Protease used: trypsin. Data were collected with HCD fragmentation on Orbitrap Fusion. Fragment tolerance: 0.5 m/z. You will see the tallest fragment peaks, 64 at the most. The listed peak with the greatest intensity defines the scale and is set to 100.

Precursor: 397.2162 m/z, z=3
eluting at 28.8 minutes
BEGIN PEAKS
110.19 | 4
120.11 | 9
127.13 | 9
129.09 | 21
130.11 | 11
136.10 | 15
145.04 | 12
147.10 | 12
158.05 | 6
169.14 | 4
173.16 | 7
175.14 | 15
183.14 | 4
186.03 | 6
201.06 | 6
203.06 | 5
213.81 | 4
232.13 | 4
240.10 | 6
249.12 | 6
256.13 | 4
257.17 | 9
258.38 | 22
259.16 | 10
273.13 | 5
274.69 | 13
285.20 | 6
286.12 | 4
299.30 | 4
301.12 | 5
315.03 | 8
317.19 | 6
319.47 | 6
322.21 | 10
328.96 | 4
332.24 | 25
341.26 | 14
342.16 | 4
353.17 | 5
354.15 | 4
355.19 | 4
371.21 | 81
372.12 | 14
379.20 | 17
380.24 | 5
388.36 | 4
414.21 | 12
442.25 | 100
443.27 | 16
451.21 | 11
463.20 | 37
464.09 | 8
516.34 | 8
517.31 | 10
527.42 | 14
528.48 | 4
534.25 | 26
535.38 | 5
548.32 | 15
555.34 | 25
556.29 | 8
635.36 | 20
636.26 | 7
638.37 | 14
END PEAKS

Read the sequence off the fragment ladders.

Given a precursor m/z of 397.2162 and a charge of 3+, the neutral mass equals 1188.627 Da.

Reading the y ions from the C-terminus, with water plus a proton (19.018) as the start:
y1 147.10: +128.08 = K/Q
y3 332.24: +185.14 = a gap that could be A + N, or G + K/Q
y4 463.20: +130.96 = M
y5 534.25: +71.05 = A
y6 635.36: +101.11 = T
Last y -> MH+ (whole peptide): 554.27 = unidentified residues

b ladder, read from the N-terminal end, beginning with a proton (1.007):
b2 256.13: +255.12 = a gap that could be R + V
b3 371.21: +115.08 = D
b4 442.25: +71.04 = A
b5 555.34: +113.09 = L/I

So far the sequence reads [255.12 Da]DALTAM[185.14 Da](K/Q), with masses in place of the unread parts. Each L may be isoleucine.

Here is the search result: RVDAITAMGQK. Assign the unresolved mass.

255.12 = RV (calculated 255.170)
185.14 = GQ (calculated 185.080)
The whole peptide comes to 1188.628 Da, against 1188.627 measured.

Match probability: 0.99
Assignments: 147.10 -> y1, 256.13 -> b2, 257.17 -> y2-18, 332.24 -> y3, 353.17 -> b3-18, 371.21 -> b3, 372.12 -> b3 13C, 414.21 -> a4, 442.25 -> b4, 443.27 -> b4 13C, 463.20 -> y4, 464.09 -> y4 13C, 517.31 -> y10^2+, 534.25 -> y5, 535.38 -> y5 13C, 555.34 -> b5, 556.29 -> b5 13C, 635.36 -> y6, 636.26 -> y6 13C, 638.37 -> b6-18